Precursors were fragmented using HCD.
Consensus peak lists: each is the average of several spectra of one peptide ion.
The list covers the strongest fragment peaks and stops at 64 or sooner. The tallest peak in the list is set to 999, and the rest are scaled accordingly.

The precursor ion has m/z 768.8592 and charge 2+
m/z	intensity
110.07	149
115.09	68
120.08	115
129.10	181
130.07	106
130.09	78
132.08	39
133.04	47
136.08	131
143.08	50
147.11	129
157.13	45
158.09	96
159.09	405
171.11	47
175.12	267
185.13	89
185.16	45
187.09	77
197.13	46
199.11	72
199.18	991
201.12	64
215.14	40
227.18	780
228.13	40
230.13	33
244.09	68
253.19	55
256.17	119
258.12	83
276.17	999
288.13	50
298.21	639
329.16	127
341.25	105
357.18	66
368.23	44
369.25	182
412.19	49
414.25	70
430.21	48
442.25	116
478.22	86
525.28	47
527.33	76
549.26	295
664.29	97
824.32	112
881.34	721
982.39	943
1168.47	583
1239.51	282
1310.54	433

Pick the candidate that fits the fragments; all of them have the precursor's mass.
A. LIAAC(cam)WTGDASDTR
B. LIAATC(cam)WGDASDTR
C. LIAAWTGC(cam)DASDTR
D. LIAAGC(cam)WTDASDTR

(C)

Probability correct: 0.99
Explained peaks: 175.12 is y1+ | 276.17 is y2+ | 478.22 is y4+ | 549.26 is y5+ | 664.29 is y6+ | 824.32 is y7+ | 881.34 is y8+ | 982.39 is y9+ | 1168.47 is y10+ | 1239.51 is y11+ | 1310.54 is y12+ | 227.18 is b2+ | 298.21 is b3+ | 369.25 is b4+ | 158.09 is y1-NH3+ | 199.18 is a2+ | 341.25 is a4+ | 115.09 is internal-AA-CO | 143.08 is internal-AA | 157.13 is internal-IA-CO | 185.13 is internal-IA | 230.13 is internal-AW-CO | 256.17 is internal-IAA | 258.12 is internal-AW | 288.13 is internal-WT | 329.16 is internal-AAW | 430.21 is internal-AAWT | 442.25 is internal-IAAW | 133.04 is C(cam) immonium | 159.09 is W immonium